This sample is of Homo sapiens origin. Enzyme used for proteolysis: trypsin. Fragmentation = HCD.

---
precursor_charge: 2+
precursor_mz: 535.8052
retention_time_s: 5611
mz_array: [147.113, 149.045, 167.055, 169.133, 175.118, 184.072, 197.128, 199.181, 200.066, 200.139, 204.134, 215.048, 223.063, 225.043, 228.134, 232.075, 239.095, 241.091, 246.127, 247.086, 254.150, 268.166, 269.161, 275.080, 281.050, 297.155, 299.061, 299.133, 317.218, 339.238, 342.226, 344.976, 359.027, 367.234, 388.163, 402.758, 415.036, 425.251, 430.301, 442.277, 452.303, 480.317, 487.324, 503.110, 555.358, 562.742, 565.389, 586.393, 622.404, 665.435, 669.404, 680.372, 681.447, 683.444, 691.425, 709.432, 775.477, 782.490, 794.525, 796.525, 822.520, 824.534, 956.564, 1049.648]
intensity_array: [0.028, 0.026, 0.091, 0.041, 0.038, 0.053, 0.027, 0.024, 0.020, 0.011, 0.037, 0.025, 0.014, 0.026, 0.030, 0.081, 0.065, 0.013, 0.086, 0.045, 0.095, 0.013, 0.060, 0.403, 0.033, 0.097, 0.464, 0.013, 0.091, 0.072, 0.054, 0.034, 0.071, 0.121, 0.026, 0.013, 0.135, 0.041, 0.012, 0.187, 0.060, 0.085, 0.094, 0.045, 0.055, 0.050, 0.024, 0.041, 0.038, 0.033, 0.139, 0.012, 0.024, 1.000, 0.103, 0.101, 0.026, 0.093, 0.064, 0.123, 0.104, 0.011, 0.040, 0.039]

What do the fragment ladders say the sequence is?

Charge 2+ and m/z 535.8052 put the neutral mass of the precursor at 1069.596 Da.

y series, C-terminal residue first, counted from water plus a proton (19.018):
y1 147.113: +128.095 = K
y2 204.134: +57.021 = G
y3 317.218: +113.084 = L/I
y4 430.301: +113.083 = L/I
y5 487.324: +57.023 = G
y6 586.393: +99.069 = V
y7 683.444: +97.051 = P
y8 796.525: +113.081 = L/I
y9 956.564: +160.039 = C(+57.02)
Beyond the last y ion, up to the whole peptide (MH+): 114.04 = maybe N, or G + G

b series, read from the N-terminus, starting from a proton (1.007):
b2 275.080: +274.073 = a gap that could be C(+57.02) + N
b3 388.163: +113.083 = L/I

Result: [gap 114.04]C(+57.02)LPVGLLGK, incomplete where a mass is shown. L stands for leucine or isoleucine, which have the same mass.

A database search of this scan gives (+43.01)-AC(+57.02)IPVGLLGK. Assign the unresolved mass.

- (+43.01)-A: calculated 114.043, observed 114.04
Calculated mass 1069.595 Da; observed 1069.596 Da.

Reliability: 99%
Peak assignments: 683.44 = y7, 275.08 = b2, 796.53 = y8, 367.23 = IPVG internal, 254.15 = PVG internal, 487.32 = y5, 317.22 = y3, 480.32 = PVGLL internal, 342.23 = y7 2+, 247.09 = a2, 586.39 = y6, 956.56 = y9, 204.13 = y2, 147.11 = y1, 388.16 = b3, 430.30 = y4
Probable second peptide in the scan: RVPVLGSLLNLPGIR [z=3] - 175.12 = y1, 442.28 = y4, 555.36 = y5, 622.40 = b6, 669.40 = y6, 709.43 = b7, 782.49 = y7, 822.52 = b8, 1049.65 = b10